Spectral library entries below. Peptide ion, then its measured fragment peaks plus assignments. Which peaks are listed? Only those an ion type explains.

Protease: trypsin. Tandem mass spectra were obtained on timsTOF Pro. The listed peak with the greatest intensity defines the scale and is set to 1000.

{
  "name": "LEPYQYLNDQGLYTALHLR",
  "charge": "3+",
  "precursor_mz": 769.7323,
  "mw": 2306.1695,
  "masses": [389.18, 425.26, 538.35, 552.24, 609.38, 631.32, 643.84, 665.33, 710.43, 779.37, 873.49, 893.96, 986.58, 1043.59, 1171.65, 1400.71, 1513.80, 1676.88, 1804.93, 1968.00, 2047.03, 2065.05],
  "heights": [109, 79, 83, 79, 198, 44, 54, 47, 568, 86, 486, 128, 67, 84, 83, 134, 119, 190, 202, 108, 238, 1000],
  "label": ["PYQ internal", "y3", "y4", "PYQY internal", "y5", "b5", "y11^2", "PYQYL internal", "y6", "PYQYLN internal", "y7", "y15-H2O^2", "y8", "y9", "y10", "y12", "y13", "y14", "y15", "y16", "y17-H2O", "y17"]
}
Reliability: confident

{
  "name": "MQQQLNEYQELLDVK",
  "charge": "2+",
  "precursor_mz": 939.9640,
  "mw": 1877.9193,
  "masses": [361.21, 388.16, 474.30, 516.22, 587.38, 612.28, 629.30, 1007.54, 1250.62, 1601.81, 1729.89, 1878.92],
  "heights": [45, 99, 48, 131, 65, 91, 165, 53, 146, 187, 63, 1000],
  "label": ["y3", "b3", "y4", "b4", "y5", "b5-NH3", "b5", "y8", "y10", "y13-H2O", "y14-H2O", "precursor"]
}
Reliability: confident

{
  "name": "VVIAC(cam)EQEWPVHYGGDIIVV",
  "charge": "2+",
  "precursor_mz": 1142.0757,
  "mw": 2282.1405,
  "masses": [383.26, 543.29, 672.34, 672.39, 800.39, 920.92, 929.43, 1025.50, 1043.01, 1115.51, 1133.56, 1168.63, 1925.91, 1953.91, 2067.00, 2166.06, 2283.14],
  "heights": [62, 44, 51, 46, 236, 108, 205, 43, 69, 143, 49, 277, 170, 728, 1000, 668, 576],
  "label": ["b4", "b5", "b6", "y7", "b7", "b16^2", "b8", "b18-NH3^2", "y18^2", "b9", "precursor-NH3^2", "y11", "a17", "b17", "b18", "b19", "precursor"]
}
Reliability: confident

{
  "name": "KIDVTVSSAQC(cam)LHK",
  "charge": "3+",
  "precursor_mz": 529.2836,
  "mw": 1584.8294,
  "masses": [225.16, 284.17, 357.21, 397.25, 422.21, 428.28, 456.28, 540.26, 656.39, 685.34, 756.37, 843.40, 930.45],
  "heights": [360, 360, 348, 440, 469, 389, 514, 377, 794, 617, 1000, 725, 508],
  "label": ["b2-NH3", "y2", "b3", "y3", "y7^2", "a4", "b4", "y4-NH3", "b6", "y5", "y6", "y7", "y8"]
}
Reliability: confident